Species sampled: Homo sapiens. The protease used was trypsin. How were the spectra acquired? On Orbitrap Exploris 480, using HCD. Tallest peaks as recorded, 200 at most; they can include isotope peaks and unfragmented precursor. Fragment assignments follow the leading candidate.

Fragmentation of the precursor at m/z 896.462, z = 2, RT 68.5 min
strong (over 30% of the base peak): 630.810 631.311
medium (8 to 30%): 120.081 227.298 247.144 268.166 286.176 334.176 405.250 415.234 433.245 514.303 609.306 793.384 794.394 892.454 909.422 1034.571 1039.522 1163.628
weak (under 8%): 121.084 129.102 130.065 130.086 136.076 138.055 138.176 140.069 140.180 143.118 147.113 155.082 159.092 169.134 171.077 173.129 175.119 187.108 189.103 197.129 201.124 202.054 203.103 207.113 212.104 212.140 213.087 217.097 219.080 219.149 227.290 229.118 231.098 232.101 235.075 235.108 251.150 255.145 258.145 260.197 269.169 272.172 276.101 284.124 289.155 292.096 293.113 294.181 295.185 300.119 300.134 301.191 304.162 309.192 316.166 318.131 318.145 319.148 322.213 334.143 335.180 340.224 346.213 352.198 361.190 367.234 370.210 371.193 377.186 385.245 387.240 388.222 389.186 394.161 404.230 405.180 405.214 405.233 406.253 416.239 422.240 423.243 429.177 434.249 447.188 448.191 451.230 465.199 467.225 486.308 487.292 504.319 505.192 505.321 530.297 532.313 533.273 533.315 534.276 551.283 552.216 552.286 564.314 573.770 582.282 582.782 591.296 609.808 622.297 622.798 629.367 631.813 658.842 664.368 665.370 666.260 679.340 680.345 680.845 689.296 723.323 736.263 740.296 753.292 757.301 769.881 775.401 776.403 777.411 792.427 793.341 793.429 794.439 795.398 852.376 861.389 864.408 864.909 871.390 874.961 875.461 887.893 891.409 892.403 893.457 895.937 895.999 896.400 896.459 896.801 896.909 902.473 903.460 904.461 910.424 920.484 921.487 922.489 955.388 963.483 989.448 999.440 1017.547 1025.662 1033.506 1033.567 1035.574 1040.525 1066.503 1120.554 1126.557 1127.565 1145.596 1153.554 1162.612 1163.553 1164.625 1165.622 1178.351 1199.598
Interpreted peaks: y1 = 175.119 | y2 = 272.172 | y7 = 794.394 | y8 = 909.422 | y9 = 1066.503 | y10 = 1163.553 | y10(2+) = 582.282 | y11(2+) = 630.810 | y12(2+) = 680.345 | b2 = 187.108 | b3 = 286.176 | b4 = 433.245 | b5 = 532.313 | b6 = 629.367 | y2-NH3 = 255.145 | y8-H2O = 891.409 | y8-NH3 = 892.403 | y10-NH3(2+) = 573.770 | y11-NH3(2+) = 622.297 | b3-H2O = 268.166 | b4-H2O = 415.234 | b5-H2O = 514.303 | a4 = 405.250 | a5 = 504.319 | precursor(2+) = 896.459 | internal VP-CO = 169.134 | internal VP = 197.129 | internal NP = 212.104 | internal VF-CO = 219.149 | internal VF = 247.144 | internal VPP = 294.181 | internal SVF-H2O = 316.166 | internal SVF = 334.176 | internal VFV = 346.213 | internal PPR(+0.98) = 352.198 | internal PPR(+0.98)D = 467.225 | imm F = 120.081 | imm F isotope = 121.084 | b3-H2O isotope = 269.169 | internal VPP isotope = 295.185 | internal SVF isotope = 335.180 | a4 isotope = 406.253 | b4-H2O isotope = 416.239 | b4 isotope = 434.249 | a5 isotope = 505.321 | b5 isotope = 533.315 | y10(2+) isotope = 582.782 | y11-NH3(2+) isotope = 622.798 | y11(2+) isotope = 631.311 | y11(2+) 2nd isotope = 631.813 | y12(2+) isotope = 680.845 | y7 isotope = 795.398 | y8 isotope = 910.424
Peptide call: VSVFVPPR(+0.98)DGFFGNPR [90%]
Mods: citrullination on R8; Formula: C84H122N22O22; Monoisotopic mass: 1790.9104 Da; Bond coverage: 10 of 15; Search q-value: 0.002; Measured neutral mass: 1790.909 Da